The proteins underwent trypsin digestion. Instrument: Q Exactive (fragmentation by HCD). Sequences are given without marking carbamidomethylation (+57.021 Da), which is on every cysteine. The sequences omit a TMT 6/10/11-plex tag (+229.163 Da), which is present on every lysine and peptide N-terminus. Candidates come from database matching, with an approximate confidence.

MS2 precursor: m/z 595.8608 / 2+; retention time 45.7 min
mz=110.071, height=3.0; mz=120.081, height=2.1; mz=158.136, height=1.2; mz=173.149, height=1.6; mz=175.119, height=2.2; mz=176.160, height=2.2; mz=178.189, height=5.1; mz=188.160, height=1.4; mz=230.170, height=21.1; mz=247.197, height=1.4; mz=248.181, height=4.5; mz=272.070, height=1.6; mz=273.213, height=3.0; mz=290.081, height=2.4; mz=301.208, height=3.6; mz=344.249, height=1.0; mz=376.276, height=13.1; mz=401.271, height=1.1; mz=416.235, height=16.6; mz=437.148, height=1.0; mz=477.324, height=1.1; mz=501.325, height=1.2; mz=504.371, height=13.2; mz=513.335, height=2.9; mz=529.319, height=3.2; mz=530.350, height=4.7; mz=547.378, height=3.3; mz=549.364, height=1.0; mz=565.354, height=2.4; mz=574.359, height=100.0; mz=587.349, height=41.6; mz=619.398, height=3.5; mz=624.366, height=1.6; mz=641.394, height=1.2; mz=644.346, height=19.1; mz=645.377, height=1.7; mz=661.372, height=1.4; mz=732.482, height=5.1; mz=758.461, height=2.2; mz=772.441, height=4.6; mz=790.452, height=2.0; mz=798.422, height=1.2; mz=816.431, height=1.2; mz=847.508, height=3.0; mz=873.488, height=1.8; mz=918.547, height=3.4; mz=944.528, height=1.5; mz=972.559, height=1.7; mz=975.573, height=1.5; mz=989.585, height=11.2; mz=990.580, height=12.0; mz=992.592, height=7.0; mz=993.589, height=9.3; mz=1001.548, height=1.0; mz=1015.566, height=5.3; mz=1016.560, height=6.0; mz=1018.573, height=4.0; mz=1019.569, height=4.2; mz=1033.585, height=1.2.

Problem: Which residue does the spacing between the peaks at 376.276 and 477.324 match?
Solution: It works out to 101.048, which fits threonine (T) (residue mass 101.048).

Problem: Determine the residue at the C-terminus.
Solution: It is lysine (K).

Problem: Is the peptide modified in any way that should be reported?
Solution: Negative.

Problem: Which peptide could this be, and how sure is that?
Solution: ADINATK (95%)

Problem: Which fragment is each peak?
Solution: whole tag (230.170) | a1 (273.213) | b1 (301.208) | y1 (376.276) | b2 (416.235) | y2 (477.324) | a3 (501.325) | b3 (529.319) | y3-H2O (530.350) | precursor-NH3 2+ (587.349) | y4-NH3 (645.377) | y5-NH3 (758.461) | b6-NH3 (798.422) | y6-NH3 (873.488)